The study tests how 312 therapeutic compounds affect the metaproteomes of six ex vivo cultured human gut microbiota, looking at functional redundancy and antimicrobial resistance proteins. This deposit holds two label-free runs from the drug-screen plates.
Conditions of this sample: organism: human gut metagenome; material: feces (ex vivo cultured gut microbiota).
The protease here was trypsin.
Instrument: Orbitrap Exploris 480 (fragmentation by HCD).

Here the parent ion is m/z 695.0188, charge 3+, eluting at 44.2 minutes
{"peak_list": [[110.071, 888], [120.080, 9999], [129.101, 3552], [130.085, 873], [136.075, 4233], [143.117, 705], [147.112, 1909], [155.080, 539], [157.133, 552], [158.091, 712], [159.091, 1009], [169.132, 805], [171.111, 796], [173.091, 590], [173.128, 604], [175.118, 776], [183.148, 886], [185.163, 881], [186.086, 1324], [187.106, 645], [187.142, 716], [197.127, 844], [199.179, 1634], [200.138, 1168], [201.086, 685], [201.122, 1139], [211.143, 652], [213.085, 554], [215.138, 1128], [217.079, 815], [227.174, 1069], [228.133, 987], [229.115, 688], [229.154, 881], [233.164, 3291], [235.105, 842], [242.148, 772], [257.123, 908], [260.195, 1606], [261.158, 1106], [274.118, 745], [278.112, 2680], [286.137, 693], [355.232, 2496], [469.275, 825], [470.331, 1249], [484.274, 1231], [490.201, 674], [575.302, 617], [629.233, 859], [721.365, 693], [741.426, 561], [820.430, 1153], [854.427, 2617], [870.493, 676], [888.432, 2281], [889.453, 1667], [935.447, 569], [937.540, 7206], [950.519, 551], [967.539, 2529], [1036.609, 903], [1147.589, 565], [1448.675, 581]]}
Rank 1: FLDPPLHEFVPTDEADIK
Reliability: 0.90
Modifications: none
Molecular formula: C97H143N21O30
Precursor mass error: +1.7 ppm
Matched intensity: 36%
Bonds covered: 7 of 17
Measured neutral mass: 2082.035 Da
Order taken from the database: F1-L2, P4-H7, E8-V10, P11-D13, E14-D16
Fragment annotation: 120.080: Imm-F, 129.101: y1-H2O, 233.164: a2, 854.427: y15++, 888.432: y8, 147.112: y1, 260.195: y2, 820.430: b7, 261.158: b2, 110.071: Imm-H, 130.085: y1-NH3, 629.233: internal PTDEAD, 721.365: internal PPLHEF, 575.302: y5